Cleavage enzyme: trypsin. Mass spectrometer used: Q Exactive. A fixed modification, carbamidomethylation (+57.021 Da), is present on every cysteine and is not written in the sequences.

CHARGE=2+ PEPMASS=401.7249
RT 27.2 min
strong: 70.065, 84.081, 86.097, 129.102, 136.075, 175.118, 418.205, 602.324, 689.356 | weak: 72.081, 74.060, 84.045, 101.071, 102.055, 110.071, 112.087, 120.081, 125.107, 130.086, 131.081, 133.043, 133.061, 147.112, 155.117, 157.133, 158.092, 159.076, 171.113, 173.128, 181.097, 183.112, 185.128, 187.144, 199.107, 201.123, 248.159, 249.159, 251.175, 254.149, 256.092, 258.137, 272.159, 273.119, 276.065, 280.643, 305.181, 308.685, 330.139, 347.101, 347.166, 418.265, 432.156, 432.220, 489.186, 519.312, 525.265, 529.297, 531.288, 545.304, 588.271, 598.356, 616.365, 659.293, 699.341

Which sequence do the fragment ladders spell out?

A neutral mass of 801.435 Da follows from the precursor at m/z 401.7249 with charge 2+.

In the y series, reading runs from the C-terminus and begins at water plus a proton (19.018):
y1 175.118: +156.100 = R
y3 347.166: +172.048 = a gap that fits D + G (order open)
y4 418.205: +71.039 = A
y5 531.288: +113.083 = L/I
y6 602.324: +71.036 = A
y7 689.356: +87.032 = S
Delta (MH+ - last y): 113.09 = L/I

The b series goes from the N-terminus, and its starting value is a proton (1.007):
b2 201.123: +200.116 = a gap that fits L/I + S, or T + V (order open)
b3 272.159: +71.036 = A

Partial sequence: LSALA<172.048>R. L = Leu or Ile.

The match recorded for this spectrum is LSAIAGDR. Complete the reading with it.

172.048: GD, 172.048 by calculation
Whole peptide: calculated 801.434 Da, measured 801.435.

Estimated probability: 99%
Ions assigned: y1 (175.118), y3 (347.166), y4 (418.205), y5 (531.288), y6 (602.324), y7 (689.356), b2 (201.123), b3 (272.159), y1-NH3 (158.092), y2-NH3 (273.119), y3-NH3 (330.139), b2-H2O (183.112), b3-H2O (254.149), a2 (173.128), SA-CO internal (131.081), AI-CO internal (157.133), SA internal (159.076), AI internal (185.128), imm(L/I) (86.097), imm(R-NH3) (112.087)